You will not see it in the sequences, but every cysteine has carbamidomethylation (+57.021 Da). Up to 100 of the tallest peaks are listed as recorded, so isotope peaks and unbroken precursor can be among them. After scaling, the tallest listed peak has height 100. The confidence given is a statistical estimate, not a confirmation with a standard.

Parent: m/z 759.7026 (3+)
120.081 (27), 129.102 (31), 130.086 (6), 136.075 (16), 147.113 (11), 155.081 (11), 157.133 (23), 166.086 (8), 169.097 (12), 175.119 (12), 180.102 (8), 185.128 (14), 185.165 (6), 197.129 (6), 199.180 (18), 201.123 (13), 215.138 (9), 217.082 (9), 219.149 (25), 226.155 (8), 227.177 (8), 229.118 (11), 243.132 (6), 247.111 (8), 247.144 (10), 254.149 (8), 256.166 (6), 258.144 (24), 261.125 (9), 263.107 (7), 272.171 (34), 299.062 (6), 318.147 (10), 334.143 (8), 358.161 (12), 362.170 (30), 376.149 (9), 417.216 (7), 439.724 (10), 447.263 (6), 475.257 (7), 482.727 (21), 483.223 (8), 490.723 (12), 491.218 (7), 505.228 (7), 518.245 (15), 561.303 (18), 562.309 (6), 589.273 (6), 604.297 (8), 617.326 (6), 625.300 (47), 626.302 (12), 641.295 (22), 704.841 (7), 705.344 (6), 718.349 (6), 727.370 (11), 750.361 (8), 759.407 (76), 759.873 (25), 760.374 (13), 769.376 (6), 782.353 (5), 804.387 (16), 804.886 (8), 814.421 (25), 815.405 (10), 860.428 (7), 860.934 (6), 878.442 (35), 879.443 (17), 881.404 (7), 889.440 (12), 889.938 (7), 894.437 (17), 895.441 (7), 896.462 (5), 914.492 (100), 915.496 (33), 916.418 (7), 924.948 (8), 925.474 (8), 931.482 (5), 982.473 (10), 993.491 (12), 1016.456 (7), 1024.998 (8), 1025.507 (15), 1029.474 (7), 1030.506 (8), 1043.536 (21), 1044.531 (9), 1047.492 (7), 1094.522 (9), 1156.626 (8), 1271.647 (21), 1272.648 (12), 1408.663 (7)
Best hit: ALEDAGLAQGSDAFEELQKER (0.90)
Mods: none | Molecular formula: C96H153N27O37 | Theoretical neutral mass: 2276.0921 Da | Error: -2.7 ppm | Intensity explained: 13% | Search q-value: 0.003 | Stretches of unproven order: A1-L2, G6-L7, A8-Q9, G10-F14, E15-E20
What each peak is:
y1 175.119
y7 931.482
y12 1408.663
y12++ 704.841
y14++ 804.387
y16++ 889.440
y17++ 924.948
y18++ 982.473
b2 185.128
y20-H2O++ 1094.522
a2 157.133
imm(F) 120.081
y12++ iso1 705.344
y14++ iso1 804.886
y16++ iso1 889.938

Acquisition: Digest: trypsin. Fragmentation was done with HCD.